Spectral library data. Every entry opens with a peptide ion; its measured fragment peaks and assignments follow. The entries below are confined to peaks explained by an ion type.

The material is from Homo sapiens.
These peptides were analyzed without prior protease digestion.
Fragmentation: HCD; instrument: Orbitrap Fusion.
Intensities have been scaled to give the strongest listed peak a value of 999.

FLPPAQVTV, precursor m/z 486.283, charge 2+
m/z: 84.044 | I: 233 [imm(Q-NH3)]
m/z: 86.096 | I: 999 [imm(L/I)]
m/z: 101.071 | I: 402 [imm(Q)]
m/z: 118.086 | I: 838 [y1]
m/z: 120.081 | I: 926 [imm(F)]
m/z: 169.097 | I: 89 [PA internal]
m/z: 195.113 | I: 79 [PP internal]
m/z: 200.103 | I: 73 [AQ internal]
m/z: 200.139 | I: 81 [QV-CO internal]
m/z: 201.123 | I: 317 [y2-H2O]
m/z: 219.134 | I: 662 [y2]
m/z: 228.134 | I: 122 [QV internal]
m/z: 233.165 | I: 640 [a2]
m/z: 261.160 | I: 478 [b2]
m/z: 266.150 | I: 217 [PPA internal]
m/z: 297.156 | I: 228 [PAQ internal]
m/z: 318.203 | I: 95 [y3]
m/z: 394.209 | I: 589 [PPAQ internal]
m/z: 396.224 | I: 65 [PAQV internal]
m/z: 493.277 | I: 391 [PPAQV internal]
m/z: 594.325 | I: 389 [PPAQVT internal]
m/z: 626.365 | I: 66 [a6]
m/z: 654.361 | I: 292 [b6]
m/z: 693.393 | I: 82 [y7-H2O]
m/z: 711.403 | I: 816 [y7]
m/z: 753.429 | I: 531 [b7]
m/z: 837.448 | I: 75 [b8-NH3]
m/z: 854.476 | I: 193 [b8]
Probability correct: 99%

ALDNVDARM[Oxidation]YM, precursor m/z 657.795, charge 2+
m/z: 136.076 | I: 164 [imm(Y)]
m/z: 150.058 | I: 80 [y1]
m/z: 157.133 | I: 754 [a2]
m/z: 185.128 | I: 327 [b2]
m/z: 187.071 | I: 47 [DA internal]
m/z: 229.118 | I: 63 [LD internal]
m/z: 230.077 | I: 167 [DN internal]
m/z: 300.155 | I: 157 [b3]
m/z: 313.122 | I: 128 [y2]
m/z: 329.146 | I: 71 [DNV internal]
m/z: 397.172 | I: 55 [b4-NH3]
m/z: 400.183 | I: 48 [NVDA internal]
m/z: 414.199 | I: 96 [b4]
m/z: 460.157 | I: 41 [y3]
m/z: 485.272 | I: 72 [a5]
m/z: 496.240 | I: 94 [b5-NH3]
m/z: 501.738 | I: 48 [b9^2]
m/z: 513.267 | I: 251 [b5]
m/z: 552.261 | I: 67 [y4-CH4SO]
m/z: 565.735 | I: 109 [y9^2]
m/z: 574.758 | I: 43 [b10-NH3^2]
m/z: 583.270 | I: 317 [b10^2]
m/z: 616.258 | I: 143 [y4]
m/z: 623.297 | I: 470 [y5-CH4SO]
m/z: 625.796 | I: 80 [precursor-CH4SO^2]
m/z: 628.293 | I: 53 [b6]
m/z: 648.790 | I: 106 [precursor-H2O^2]
m/z: 649.284 | I: 142 [precursor-NH3^2]
m/z: 687.295 | I: 307 [y5]
m/z: 738.323 | I: 502 [y6-CH4SO]
m/z: 802.322 | I: 999 [y6]
m/z: 837.392 | I: 97 [y7-CH4SO]
m/z: 855.431 | I: 76 [b8]
m/z: 901.390 | I: 193 [y7]
m/z: 951.434 | I: 167 [y8-CH4SO]
m/z: 985.439 | I: 43 [b9-NH3]
m/z: 1002.465 | I: 149 [b9]
m/z: 1015.432 | I: 214 [y8]
m/z: 1066.461 | I: 354 [y9-CH4SO]
m/z: 1113.434 | I: 48 [y9-NH3]
m/z: 1130.459 | I: 439 [y9]
m/z: 1165.527 | I: 63 [b10]
Probability correct: 99%